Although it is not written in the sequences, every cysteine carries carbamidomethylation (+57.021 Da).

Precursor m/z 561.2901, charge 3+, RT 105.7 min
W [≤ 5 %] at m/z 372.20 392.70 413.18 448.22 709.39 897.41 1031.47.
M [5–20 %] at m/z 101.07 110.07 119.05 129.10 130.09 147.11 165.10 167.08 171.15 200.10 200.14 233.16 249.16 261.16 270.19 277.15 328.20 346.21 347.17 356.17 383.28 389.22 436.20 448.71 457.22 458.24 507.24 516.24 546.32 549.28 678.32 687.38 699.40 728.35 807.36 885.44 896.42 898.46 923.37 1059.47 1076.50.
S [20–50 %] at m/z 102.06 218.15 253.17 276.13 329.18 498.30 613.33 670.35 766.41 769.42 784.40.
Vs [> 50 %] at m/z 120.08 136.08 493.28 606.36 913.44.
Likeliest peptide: LRLN(deam)DGNEYLFQAK
Estimated confidence: confident
Competing matches: none
Elemental formula: C75H116N20O24; Theoretical neutral mass: 1680.8471 Da; Mass error: +0.8 ppm; Observed mass: 1680.848 Da; Residues whose order the peaks leave open: L1-R2
Peak labels: y1 = 147.11, y2 = 218.15, y3 = 346.21, y4 = 493.28, y5 = 606.36, y6 = 769.42, b2 = 270.19, b3 = 383.28, b4 = 498.30, b5 = 613.33, b6 = 670.35, b7 = 784.40, b7^2+ = 392.70, b8 = 913.44, b8^2+ = 457.22, b9 = 1076.50, y1-H2O = 129.10, y1-NH3 = 130.09, y2-H2O = 200.14, y3-H2O = 328.20, y3-NH3 = 329.18, b2-NH3 = 253.17, b8-NH3 = 896.42, b8-H2O^2+ = 448.22, b8-NH3^2+ = 448.71, b9-NH3 = 1059.47, a8 = 885.44, internal QA = 200.10, internal LF-CO = 233.16, internal YL-CO = 249.16, internal LF = 261.16, internal FQ = 276.13, internal YL = 277.15, internal FQA = 347.17, internal LFQ = 389.22, Imm-Q = 101.07, Imm-E = 102.06, Imm-F = 120.08, Imm-Y = 136.08

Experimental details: Organism(s): Homo sapiens. Conditions of this sample: method: Q Exactive, LC-MS/MS. Digestion was done with trypsin. Acquired with HCD fragmentation.